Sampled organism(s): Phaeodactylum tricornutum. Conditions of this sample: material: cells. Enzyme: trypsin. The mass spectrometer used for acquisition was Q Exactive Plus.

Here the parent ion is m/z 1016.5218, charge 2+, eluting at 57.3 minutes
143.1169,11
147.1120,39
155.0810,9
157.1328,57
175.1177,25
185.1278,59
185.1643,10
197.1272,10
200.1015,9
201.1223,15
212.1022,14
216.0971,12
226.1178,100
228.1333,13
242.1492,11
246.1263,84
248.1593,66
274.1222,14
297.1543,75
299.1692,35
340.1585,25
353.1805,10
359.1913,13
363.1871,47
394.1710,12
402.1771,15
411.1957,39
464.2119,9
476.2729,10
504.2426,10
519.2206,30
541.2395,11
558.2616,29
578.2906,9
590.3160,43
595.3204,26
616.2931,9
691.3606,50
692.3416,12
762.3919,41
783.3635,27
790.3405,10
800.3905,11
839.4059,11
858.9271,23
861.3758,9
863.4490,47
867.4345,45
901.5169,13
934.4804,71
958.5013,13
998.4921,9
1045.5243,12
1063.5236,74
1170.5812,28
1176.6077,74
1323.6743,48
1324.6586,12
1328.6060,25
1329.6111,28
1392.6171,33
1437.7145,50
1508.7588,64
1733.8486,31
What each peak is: y1 (147.1120) | a2 (157.1328) | b2 (185.1278) | internal-QA (200.1015) | internal-NP (212.1022) | internal-TN (216.0971) | internal-PQ (226.1178) | internal-IN (228.1333) | y2 (248.1593) | internal-PQA (297.1543) | b3 (299.1692) | internal-NPQ (340.1585) | y3 (363.1871) | internal-NPQA (411.1957) | y4 (476.2729) | internal-NFLE (504.2426) | internal-PQANF (558.2616) | b6-NH3 (578.2906) | y5 (590.3160) | b6 (595.3204) | y6 (691.3606) | b7-NH3 (692.3416) | y7 (762.3919) | b8-NH3 (839.4059) | y16-NH3++ (858.9271) | y8 (863.4490) | y16++ (867.4345) | y9 (934.4804) | y10-H2O (1045.5243) | y10 (1063.5236) | y11 (1176.6077) | y12 (1323.6743) | b13-NH3 (1324.6586) | y13 (1437.7145) | y14 (1508.7588) | y16 (1733.8486)
Suggested sequence: AINPQANFLEATATNIDTK
Chance of being right: 99%
Modifications: none
Chemical formula: C88H142N24O31
Precursor mass error: +0.9 ppm
Bonds covered: 16 of 18
From protein: NADH:ubiquinone reductase (non-electrogenic) (PTTT1_LOCUS53510, A0A8J9TFD5)
Organism: Phaeodactylum tricornutum
Measured neutral mass: 2031.029 Da